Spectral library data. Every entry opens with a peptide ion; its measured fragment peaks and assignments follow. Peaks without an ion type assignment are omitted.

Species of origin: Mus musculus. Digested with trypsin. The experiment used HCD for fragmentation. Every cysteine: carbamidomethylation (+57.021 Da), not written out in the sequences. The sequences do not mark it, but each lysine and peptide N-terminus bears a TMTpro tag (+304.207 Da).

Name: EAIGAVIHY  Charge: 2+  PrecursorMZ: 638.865
136.076 12 imm(Y)
223.155 37 internal-IH-CO
251.150 103 internal-IH
301.130 135 y2-H2O
305.215 13 intact tag
319.140 694 y2
350.218 13 internal-VIH
406.262 12 a1
432.224 89 y3
434.257 95 b1
505.294 117 b2
531.293 10 y4
548.328 99 b8²⁺
590.384 20 a3
618.378 165 b3
629.858 30 p-H2O²⁺
659.350 20 y6
675.399 228 b4
718.441 54 a5
746.436 749 b5
817.509 79 a6
843.474 13 y8
845.505 999 b6
930.595 41 a7
958.589 744 b7
Confidence: firm, 99%

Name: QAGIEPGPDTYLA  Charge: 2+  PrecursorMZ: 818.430
136.076 119 imm(Y)
203.139 17 y2
270.108 39 internal-GPD
296.124 128 internal-PDT-H2O
305.214 27 intact tag
314.134 61 internal-PDT
367.161 136 internal-PGPD
433.273 77 b1
468.208 41 internal-PGPDT
477.198 13 internal-PDTY
504.310 40 b2
561.331 113 b3
631.271 29 internal-PGPDTY
646.419 59 a4
674.415 239 b4
775.464 62 a5
803.457 999 b5
833.402 108 y8
900.512 16 b6
939.520 41 b7-H2O
957.532 93 b7
1169.611 24 b9
1252.651 41 b10-H2O
1270.665 32 b10
1433.726 14 b11
Confidence: firm, 99%

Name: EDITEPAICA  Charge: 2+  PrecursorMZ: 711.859
141.102 101 internal-PA-CO
169.097 221 internal-PA
213.087 25 internal-TE-H2O
227.102 18 internal-EP
231.097 12 internal-TE
232.075 150 y2-H2O
246.127 15 internal-IC-CO
250.085 502 y2
274.122 71 internal-IC
282.181 83 internal-PAI
305.214 16 intact tag
363.169 62 y3
434.257 57 b1
442.212 45 internal-PAIC
531.259 126 y5
549.284 224 b2
634.370 19 a3
662.367 210 b3
745.404 113 b4-H2O
763.414 205 b4
864.464 81 a5
892.457 999 b5
989.510 77 b6
1032.551 68 a7
1042.539 18 b7-H2O
1060.546 548 b7
1145.636 53 a8
1155.622 12 b8-H2O
1173.630 199 b8
Confidence: firm, 99%